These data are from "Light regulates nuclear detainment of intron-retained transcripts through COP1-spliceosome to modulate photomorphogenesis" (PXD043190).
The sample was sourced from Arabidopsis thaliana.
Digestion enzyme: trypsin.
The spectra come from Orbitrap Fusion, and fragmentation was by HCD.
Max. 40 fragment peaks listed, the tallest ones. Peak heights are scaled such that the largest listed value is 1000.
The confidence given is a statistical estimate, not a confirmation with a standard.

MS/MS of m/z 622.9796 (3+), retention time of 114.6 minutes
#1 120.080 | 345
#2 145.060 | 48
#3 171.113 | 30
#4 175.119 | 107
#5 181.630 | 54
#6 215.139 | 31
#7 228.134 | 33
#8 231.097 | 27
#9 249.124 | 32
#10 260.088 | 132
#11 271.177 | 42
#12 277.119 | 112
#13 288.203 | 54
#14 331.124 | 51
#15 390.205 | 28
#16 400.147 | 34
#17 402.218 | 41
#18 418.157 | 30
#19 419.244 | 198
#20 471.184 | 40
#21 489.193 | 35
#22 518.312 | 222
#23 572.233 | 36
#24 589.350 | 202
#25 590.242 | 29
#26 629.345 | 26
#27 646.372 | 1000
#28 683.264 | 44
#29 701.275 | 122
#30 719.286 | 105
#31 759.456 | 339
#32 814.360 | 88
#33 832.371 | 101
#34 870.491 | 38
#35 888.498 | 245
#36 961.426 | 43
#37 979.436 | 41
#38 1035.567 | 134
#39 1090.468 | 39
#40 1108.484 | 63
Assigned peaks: 120.080 imm F, 145.060 b2, 171.113 internal LG, 175.119 y1, 228.134 internal GAV, 231.097 internal TE, 249.124 internal FE-28, 260.088 b3, 271.177 y2-17, 277.119 internal FE, 288.203 y2, 331.124 b4, 390.205 internal ELF, 400.147 b5-18, 402.218 y3-17, 418.157 b5, 419.244 y3, 471.184 b6-18, 489.193 b6, 518.312 y4, 572.233 b7-18, 589.350 y5, 590.242 b7, 629.345 y6-17, 646.372 y6, 701.275 b8-18, 719.286 b8, 759.456 y7, 814.360 b9-18, 832.371 b9, 870.491 y8-18, 888.498 y8, 961.426 b10-18, 979.436 b10, 1035.567 y9, 1090.468 b11-18, 1108.484 b11
Best candidate: SGDASATELFELGAVMLR
Assignment confidence: 99%
Runners-up: none in contention
Calculated mass: 1865.9193 Da | Stretches of unproven order: S1-G2